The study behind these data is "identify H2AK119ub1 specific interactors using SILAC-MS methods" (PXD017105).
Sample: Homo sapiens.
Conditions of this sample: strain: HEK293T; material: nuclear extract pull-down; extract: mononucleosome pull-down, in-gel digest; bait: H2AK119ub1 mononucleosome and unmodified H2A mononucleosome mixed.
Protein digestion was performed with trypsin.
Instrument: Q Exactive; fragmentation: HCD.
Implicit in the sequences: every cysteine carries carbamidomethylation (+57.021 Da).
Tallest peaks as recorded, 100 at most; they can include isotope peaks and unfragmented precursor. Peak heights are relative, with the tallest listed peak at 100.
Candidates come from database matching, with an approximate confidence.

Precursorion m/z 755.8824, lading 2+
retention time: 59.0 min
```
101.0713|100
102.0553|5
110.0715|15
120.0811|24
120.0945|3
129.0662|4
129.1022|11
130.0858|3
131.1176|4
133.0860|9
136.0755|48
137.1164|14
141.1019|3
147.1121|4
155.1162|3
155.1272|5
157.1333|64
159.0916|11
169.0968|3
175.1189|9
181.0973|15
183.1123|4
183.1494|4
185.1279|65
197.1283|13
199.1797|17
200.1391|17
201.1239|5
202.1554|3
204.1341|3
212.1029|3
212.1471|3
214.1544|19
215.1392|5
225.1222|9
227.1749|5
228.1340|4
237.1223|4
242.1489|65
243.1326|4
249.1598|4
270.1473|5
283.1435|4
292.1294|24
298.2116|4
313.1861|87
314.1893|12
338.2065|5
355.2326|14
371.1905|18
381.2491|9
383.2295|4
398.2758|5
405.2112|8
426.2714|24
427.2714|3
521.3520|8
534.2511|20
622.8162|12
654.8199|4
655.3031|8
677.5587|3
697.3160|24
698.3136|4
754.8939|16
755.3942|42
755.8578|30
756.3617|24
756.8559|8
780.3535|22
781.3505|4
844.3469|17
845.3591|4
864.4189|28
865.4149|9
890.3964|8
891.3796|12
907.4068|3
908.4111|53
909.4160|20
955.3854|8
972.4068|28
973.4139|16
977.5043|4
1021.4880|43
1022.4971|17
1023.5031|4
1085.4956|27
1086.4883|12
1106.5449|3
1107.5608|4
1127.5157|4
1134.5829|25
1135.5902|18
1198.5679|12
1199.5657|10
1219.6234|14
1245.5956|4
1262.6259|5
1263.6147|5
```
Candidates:
1. ALQLLQM(+15.99)YYEGR(+10.01) | 99%
PTMs: oxidation on M7 and a heavy SILAC label on R12
Monoisotopic mass: 1509.7525 Da
Explained intensity: 63%
Bonds covered: 9 of 11
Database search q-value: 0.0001
Protein match: RNA cytidine acetyltransferase (NAT10, Q9H0A0)
Neutral mass: 1509.750 Da
Annotation:
101.0713 immonium Q
313.1861 b3
242.1489 y2
185.1279 b2
157.1333 a2
908.4111 y7-CH4SO
136.0755 immonium Y
1021.4880 y8-CH4SO
972.4068 y7
1085.4956 y8
1134.5829 y9-CH4SO
697.3160 y5
426.2714 b4
780.3535 y6-CH4SO
909.4160 y7-CH4SO+i
534.2511 y4
1135.5902 y9-CH4SO+i
371.1905 y3
199.1797 internal-LL-CO
1022.4971 y8-CH4SO+i
844.3469 y6
973.4139 y7+i
355.2326 internal-LQL
1198.5679 y9
314.1893 b3+i
1199.5657 y9+i
225.1222 y2-NH3
955.3854 y7-NH3
521.3520 b5-H2O
655.3031 y10-NH3²⁺
102.0553 immonium E
227.1749 internal-LL
398.2758 a4
781.3505 y6-CH4SO+i
654.8199 y10-H2O²⁺
977.5043 b8
1023.5031 y8-CH4SO+2i
698.3136 y5+i
427.2714 b4+i